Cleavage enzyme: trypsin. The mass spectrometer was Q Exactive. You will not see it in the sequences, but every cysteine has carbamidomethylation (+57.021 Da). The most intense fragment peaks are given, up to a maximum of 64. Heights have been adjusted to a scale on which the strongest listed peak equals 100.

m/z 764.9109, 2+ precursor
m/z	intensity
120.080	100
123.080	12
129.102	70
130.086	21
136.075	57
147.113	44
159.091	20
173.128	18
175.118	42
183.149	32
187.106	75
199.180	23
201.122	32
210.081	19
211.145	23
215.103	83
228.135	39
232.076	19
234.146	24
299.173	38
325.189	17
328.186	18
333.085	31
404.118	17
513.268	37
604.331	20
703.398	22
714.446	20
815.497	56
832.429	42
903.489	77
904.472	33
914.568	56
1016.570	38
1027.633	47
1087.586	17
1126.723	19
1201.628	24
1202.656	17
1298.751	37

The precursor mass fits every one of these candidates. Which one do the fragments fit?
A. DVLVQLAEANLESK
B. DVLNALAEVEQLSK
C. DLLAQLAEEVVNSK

Option B, DVLNALAEVEQLSK.

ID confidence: confident, 99%
Assigned peaks: 129.102 [y1-H2O], 130.086 [y1-NH3], 147.113 [y1], 187.106 [a2], 215.103 [b2], 234.146 [y2], 299.173 [int LNA], 328.186 [b3], 513.268 [b5], 604.331 [y5], 703.398 [y6], 832.429 [y7], 903.489 [y8], 1016.570 [y9], 1087.586 [y10], 1201.628 [y11]